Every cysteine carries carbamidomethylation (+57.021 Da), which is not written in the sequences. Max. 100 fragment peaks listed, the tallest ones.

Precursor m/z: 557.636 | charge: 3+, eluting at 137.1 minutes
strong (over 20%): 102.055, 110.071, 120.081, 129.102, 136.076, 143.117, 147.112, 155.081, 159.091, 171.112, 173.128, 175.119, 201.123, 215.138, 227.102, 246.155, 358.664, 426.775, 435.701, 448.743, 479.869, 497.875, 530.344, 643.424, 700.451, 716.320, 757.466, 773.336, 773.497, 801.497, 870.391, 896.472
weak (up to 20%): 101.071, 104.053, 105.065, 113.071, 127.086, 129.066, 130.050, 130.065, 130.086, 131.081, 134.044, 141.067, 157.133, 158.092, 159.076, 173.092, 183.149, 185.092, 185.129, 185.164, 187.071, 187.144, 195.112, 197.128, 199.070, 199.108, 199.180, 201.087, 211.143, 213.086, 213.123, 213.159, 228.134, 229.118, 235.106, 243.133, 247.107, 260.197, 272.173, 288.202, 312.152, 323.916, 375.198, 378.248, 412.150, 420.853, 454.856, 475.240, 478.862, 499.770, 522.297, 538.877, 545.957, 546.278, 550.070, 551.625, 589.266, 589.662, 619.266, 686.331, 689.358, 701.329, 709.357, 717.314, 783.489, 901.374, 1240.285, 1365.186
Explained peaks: y(1) = 175.119 | y(2) = 246.155 | y(3) = 375.198 | y(5) = 619.266 | y(6) = 716.320 | y(6)++ = 358.664 | y(7) = 773.336 | y(8) = 870.391 | y(8)++ = 435.701 | b(4) = 530.344 | b(5) = 643.424 | b(6) = 700.451 | b(7) = 801.497 | y(1)-NH3 = 158.092 | b(2)-NH3++ = 127.086 | b(7)-H2O = 783.489 | a(7) = 773.497 | precursor-H2O+++ = 551.625 | immonium E = 102.055 | immonium F = 120.081
Match: RLFLLGTPGPEDEAR (0.99)
Chemical formula: C74H119N21O23
Matched intensity: 41%
Protein match: Acetylgalactosaminyl-O-glycosyl-glycoprotein beta-1,3-N-acetylglucosaminyltransferase (B3GNT6, Q6ZMB0)
Position in protein: 153-167

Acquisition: The sample material stems from Homo sapiens. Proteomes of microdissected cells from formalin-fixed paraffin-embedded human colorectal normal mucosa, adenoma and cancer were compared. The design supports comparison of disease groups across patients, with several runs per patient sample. The sample: material: colorectal tissue, microdissected cells (FFPE); clinical group: normal mucosa. Protein digestion was performed with trypsin. Tandem mass spectra were obtained by HCD.